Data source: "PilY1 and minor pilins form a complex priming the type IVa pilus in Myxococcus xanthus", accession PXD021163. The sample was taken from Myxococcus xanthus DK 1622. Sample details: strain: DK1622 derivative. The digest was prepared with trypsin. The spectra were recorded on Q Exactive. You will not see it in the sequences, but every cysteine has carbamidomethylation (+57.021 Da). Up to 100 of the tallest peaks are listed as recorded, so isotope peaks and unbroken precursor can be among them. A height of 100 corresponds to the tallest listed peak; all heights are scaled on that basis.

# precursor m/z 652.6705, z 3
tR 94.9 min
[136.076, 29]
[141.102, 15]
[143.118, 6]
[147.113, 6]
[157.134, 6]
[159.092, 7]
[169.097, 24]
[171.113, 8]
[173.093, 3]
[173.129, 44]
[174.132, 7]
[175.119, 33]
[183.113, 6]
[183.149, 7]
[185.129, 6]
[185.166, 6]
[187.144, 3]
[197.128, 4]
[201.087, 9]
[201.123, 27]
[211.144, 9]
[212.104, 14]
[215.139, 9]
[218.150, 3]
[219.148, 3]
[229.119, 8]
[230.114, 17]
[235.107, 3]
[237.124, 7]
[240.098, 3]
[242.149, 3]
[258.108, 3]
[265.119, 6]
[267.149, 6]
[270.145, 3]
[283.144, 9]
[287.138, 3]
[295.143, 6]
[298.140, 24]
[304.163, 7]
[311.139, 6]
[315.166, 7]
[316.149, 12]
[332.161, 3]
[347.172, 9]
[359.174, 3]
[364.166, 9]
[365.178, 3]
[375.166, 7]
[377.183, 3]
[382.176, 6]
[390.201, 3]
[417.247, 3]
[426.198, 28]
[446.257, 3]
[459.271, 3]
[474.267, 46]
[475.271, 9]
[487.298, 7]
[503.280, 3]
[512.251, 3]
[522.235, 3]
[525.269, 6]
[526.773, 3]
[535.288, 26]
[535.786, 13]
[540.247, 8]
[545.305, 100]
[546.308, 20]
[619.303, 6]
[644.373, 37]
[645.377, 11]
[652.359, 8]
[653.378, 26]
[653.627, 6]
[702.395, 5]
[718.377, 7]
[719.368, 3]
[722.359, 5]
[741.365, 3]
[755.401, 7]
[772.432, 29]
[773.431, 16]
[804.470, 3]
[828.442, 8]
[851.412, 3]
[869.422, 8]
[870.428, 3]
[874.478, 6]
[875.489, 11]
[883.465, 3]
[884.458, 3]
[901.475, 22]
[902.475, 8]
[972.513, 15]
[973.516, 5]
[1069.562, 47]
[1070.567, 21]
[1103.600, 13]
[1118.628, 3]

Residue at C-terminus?
The residue is arginine (R).

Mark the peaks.
mz,ion
175.119,y1 +R
304.163,y2 +E
417.247,y3 +L
474.267,y4 +G
545.305,y5 +A
644.373,y6 +V
772.432,y7 +Q
901.475,y8 +E
972.513,y9 +A
1069.562,y10 +P
535.288,y10^2
230.114,b3 +GAT
540.247,b5 +YF
287.138,y2-17
755.401,y7-17
883.465,y8-18
526.773,y10-17^2
212.104,b3-18
375.166,b4-18
522.235,b5-18
869.422,b8-18
512.251,a5
141.102,PA-28 internal
143.118,VA-28 internal
169.097,PA internal
171.113,VA internal
173.093,AT internal
173.129,SL-28 internal
183.113,SL-18 internal
183.149,LP-28 internal
201.087,AE internal
201.123,SL internal
211.144,LP internal
235.107,FS internal
237.124,TY-28 internal
240.098,EQ-18 internal
242.149,AGL internal
258.108,EQ internal
265.119,TY internal
267.149,FF-28 internal
283.144,YF-28 internal
295.143,FF internal
298.140,PAE internal
311.139,YF internal
364.166,FFS-18 internal
382.176,FFS internal
426.198,PAEQ internal
525.269,PAEQV internal
136.076,imm(Y)
174.132,SL-28 internal iso1
475.271,y4 iso1
535.786,y10^2 iso1
546.308,y5 iso1
645.377,y6 iso1
773.431,y7 iso1
870.428,b8-18 iso1
902.475,y8 iso1
973.516,y9 iso1
1070.567,y10 iso1

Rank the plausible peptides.
GATYFFSLPAEQVAGLER, 0.90